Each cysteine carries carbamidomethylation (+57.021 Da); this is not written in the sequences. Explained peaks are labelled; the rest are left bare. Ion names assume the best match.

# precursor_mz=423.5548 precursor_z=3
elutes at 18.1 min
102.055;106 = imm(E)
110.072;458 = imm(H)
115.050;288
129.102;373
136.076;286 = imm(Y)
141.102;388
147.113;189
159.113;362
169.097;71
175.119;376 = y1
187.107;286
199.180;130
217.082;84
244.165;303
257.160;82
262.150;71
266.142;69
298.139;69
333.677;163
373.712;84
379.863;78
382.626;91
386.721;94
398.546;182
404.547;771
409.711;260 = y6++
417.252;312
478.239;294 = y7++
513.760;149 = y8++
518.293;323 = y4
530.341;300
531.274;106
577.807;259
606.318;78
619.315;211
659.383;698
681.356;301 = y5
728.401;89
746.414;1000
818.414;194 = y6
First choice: K(+114.04)AHHYTIER
Confidence: 0.99
Elemental formula: C55H85N19O16
Calculated monoisotopic mass: 1267.6422 Da
Cleavages seen: 6 of 8
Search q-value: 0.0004
From protein: Tyrosine-protein kinase SYK (Syk, P48025)
Taxon: Mus musculus

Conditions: Taxonomy: Mus musculus. Urea lysis, DTT reduction, iodoacetamide alkylation, trypsin digestion, C18 desalting, K-ε-GG antibody enrichment (PTMScan); nanoLC on 30 cm C18 column, Q Exactive Plus data-dependent top 10, positive mode. Recorded for this sample: material: macrophages; treatment: vehicle (PBS); extract: K-ε-GG ubiquitin remnant peptide enrichment. The peptides come from proteins digested with trypsin. How were the ions fragmented? By HCD.